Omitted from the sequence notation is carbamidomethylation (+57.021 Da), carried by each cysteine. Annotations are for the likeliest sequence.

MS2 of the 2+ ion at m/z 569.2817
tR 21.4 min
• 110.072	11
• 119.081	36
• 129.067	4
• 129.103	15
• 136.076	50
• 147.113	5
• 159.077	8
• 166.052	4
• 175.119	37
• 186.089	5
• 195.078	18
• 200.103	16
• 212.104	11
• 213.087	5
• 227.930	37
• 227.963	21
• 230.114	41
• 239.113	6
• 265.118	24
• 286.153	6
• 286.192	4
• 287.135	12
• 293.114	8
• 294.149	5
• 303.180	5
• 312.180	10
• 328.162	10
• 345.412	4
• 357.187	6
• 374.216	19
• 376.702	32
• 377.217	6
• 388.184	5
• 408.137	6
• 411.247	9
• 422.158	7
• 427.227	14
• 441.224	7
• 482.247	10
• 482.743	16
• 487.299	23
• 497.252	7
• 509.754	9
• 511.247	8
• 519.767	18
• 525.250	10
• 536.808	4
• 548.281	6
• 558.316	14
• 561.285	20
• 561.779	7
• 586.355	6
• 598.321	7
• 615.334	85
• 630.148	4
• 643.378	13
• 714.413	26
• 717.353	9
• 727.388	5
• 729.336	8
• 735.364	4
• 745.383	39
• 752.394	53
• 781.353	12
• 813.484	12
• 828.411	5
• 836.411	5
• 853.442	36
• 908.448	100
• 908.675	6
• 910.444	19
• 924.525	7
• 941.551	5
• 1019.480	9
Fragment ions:
y1+: 175.119
y2+: 303.180
y3+: 374.216
y4+: 487.299
y6+: 745.383
y7+: 908.448
b2+: 230.114
y2-NH3+: 286.153
y3-NH3+: 357.187
y8-NH3+: 1019.480
y8-H2O++: 509.754
b2-H2O+: 212.104
b2-NH3+: 213.087
YEE internal: 422.158
imm Y: 136.076
Potential peptides:
* TQYEEIAQR | almost certain, 99%
Modifications: none
Precursor mass error: +2.3 ppm
Bonds covered: 6 of 8
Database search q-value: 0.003
Order not fixed by the main ion series: T1-Q2

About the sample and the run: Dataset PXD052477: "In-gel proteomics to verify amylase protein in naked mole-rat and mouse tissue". Species in the dataset: Mus musculus and Heterocephalus glaber. Conditions of this sample: extract: in-gel tryptic digest. Digestion was done with trypsin. Instrument: Orbitrap Exploris 480 (fragmentation by HCD).